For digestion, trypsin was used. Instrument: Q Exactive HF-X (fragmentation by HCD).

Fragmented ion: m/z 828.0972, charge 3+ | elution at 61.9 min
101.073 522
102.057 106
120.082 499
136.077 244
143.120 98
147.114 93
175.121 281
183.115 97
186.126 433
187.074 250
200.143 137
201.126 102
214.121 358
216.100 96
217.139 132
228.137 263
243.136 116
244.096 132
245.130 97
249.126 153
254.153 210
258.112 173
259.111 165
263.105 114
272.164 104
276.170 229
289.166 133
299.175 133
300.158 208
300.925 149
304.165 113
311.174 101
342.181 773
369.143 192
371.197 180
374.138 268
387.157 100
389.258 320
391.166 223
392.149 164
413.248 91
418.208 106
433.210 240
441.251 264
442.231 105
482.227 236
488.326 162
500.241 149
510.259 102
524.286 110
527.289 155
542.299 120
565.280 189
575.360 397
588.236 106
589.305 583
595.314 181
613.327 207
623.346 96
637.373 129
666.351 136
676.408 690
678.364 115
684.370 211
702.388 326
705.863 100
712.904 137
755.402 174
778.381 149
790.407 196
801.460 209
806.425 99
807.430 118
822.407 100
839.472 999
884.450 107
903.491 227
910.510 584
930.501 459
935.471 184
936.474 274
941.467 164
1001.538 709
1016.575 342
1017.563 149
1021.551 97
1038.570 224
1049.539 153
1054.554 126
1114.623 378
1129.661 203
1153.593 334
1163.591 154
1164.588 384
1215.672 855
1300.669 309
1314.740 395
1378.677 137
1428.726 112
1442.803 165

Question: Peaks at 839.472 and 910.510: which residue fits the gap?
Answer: With a residue mass of 71.037, alanine (A) matches the gap of 71.038.

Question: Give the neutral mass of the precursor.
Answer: From (m/z − 1.00728) × 3 we get 2481.270 Da.

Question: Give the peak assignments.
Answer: y1 at 175.121, y2 at 276.170, y3 at 389.258, y4 at 488.326, y5 at 575.360, y6 at 676.408, y7 at 839.472, y8 at 910.510, y9 at 1038.570, y10 at 1153.593, y11 at 1300.669, y12 at 1428.726, b3 at 258.112, b4 at 387.157, b5 at 500.241, b6 at 613.327, b7 at 684.370, b8 at 755.402, b9 at 884.450, b10 at 941.467, b11 at 1054.554, y3-H2O++ at 186.126, y9-NH3 at 1021.551, y12-H2O++ at 705.863, b4-H2O at 369.143, b5-H2O at 482.227, b6-H2O at 595.314, b7-H2O at 666.351, a1 at 102.057, internal GIQ at 299.175, internal GEL at 300.158, internal AGEL at 371.197, internal QFD at 391.166, internal GELL at 413.248, immonium Q at 101.073, immonium F at 120.082, immonium Y at 136.077

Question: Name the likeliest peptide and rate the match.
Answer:
  EAGELLAAEGIQFDQAYTSVLTR (confidence 0.99)
Likely interfering peptide: NVQVTLAEVLGVEER (2+), giving b2 at 214.121, y2 at 304.165, b3 at 342.181, y3 at 433.210, b4 at 441.251, b5 at 542.299, y5 at 589.305, y6 at 702.388, y7 at 801.460, y8 at 930.501, y9 at 1001.538, y10 at 1114.623, y11 at 1215.672, y12 at 1314.740, y13 at 1442.803